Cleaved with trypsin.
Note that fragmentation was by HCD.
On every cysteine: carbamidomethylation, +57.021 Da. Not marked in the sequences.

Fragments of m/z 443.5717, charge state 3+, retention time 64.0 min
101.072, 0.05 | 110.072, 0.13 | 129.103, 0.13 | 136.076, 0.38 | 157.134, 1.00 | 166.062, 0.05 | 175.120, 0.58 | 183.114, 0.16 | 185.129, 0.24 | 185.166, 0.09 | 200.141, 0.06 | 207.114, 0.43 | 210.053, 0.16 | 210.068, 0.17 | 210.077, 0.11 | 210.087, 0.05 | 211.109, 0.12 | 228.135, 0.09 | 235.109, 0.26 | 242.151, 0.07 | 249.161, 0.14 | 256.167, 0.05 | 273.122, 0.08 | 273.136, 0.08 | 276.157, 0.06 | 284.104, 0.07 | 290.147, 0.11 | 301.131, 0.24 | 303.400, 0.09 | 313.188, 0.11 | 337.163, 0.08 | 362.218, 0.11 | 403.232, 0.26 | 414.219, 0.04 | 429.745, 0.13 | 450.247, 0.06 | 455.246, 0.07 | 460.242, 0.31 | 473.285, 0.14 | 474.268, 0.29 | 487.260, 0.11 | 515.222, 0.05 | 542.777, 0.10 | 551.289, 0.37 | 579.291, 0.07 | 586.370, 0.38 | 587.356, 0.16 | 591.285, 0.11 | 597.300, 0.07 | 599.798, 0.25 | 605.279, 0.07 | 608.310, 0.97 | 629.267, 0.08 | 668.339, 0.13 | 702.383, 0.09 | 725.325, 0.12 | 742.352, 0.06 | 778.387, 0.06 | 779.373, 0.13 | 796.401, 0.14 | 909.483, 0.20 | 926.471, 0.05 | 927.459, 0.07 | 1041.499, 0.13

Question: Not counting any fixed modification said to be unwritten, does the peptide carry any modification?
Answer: No.

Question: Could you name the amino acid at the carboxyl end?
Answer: Arginine (R)

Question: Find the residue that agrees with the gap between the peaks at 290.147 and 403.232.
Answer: A difference of 113.085 is observed; it matches leucine or isoleucine (L/I), residue mass 113.084.

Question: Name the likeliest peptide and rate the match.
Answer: LNQDRDLALDR
Estimated confidence: near certain

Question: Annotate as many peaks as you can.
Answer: 101.07 -> Imm-Q, 175.12 -> y1, 200.14 -> a2, 211.11 -> b2-NH3, 228.14 -> b2, 273.12 -> y2-NH3, 290.15 -> y2, 403.23 -> y3, 429.75 -> y7(2+), 474.27 -> y4, 487.26 -> y8(2+), 515.22 -> int QDRD, 542.78 -> y9-NH3(2+), 551.29 -> y9(2+), 587.36 -> y5, 599.80 -> y10-NH3(2+), 608.31 -> y10(2+), 702.38 -> y6, 725.33 -> b6-NH3, 742.35 -> b6, 926.47 -> b8

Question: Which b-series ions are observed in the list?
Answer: b2, b6 and b8.

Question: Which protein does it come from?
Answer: Isochorismatase domain-containing protein 1 (Dmel\CG3663, Q9W127), residues 141 to 151.